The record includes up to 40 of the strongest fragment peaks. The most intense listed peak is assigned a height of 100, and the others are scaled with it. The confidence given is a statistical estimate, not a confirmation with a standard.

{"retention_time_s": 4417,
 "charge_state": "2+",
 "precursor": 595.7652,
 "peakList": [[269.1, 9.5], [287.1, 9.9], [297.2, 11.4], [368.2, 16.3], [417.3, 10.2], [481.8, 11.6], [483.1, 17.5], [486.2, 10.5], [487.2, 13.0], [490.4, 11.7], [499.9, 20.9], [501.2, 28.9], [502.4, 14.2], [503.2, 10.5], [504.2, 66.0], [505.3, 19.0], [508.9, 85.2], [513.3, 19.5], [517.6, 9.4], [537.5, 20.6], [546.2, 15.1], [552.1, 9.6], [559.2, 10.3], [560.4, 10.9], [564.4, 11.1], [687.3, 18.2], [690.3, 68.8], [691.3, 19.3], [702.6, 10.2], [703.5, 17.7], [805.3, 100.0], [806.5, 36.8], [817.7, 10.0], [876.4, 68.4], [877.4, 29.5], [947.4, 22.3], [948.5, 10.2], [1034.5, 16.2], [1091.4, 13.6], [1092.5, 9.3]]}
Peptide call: VGSAADWSNHF, probability 0.99
Mods: none
Precursor error: +0.5 ppm
Matched intensity: 80%
Bond coverage: 9 of 10
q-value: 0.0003
Observed mass: 1189.516 Da
Fragment assignments:
  417.3 y3
  504.2 y4
  690.3 y5
  805.3 y6
  876.4 y7
  947.4 y8
  1034.5 y9
  1091.4 y10
  546.2 y10²⁺
  501.2 b6
  687.3 b7
  513.3 b10²⁺
  486.2 y4-H2O
  487.2 y4-NH3
  508.9 y9-H2O²⁺
  297.2 b4-H2O
  368.2 b5-H2O
  483.1 b6-H2O
  287.1 a4
  505.3 y4+i
  691.3 y5+i
  806.5 y6+i
  877.4 y7+i
  948.5 y8+i
  1092.5 y10+i

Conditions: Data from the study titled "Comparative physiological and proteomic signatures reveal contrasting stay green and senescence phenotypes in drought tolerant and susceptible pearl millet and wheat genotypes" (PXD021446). The study covers Triticum aestivum and [Pennisetum] glaucum subsp. monodii. Sample details: extract: total protein, SDS-PAGE pre-fractionated, in-gel tryptic digest. The proteins were cleaved with trypsin. Instrument and fragmentation method: LTQ Orbitrap Elite, CID. Fragments were measured at unit resolution, so match them within 0.5 m/z.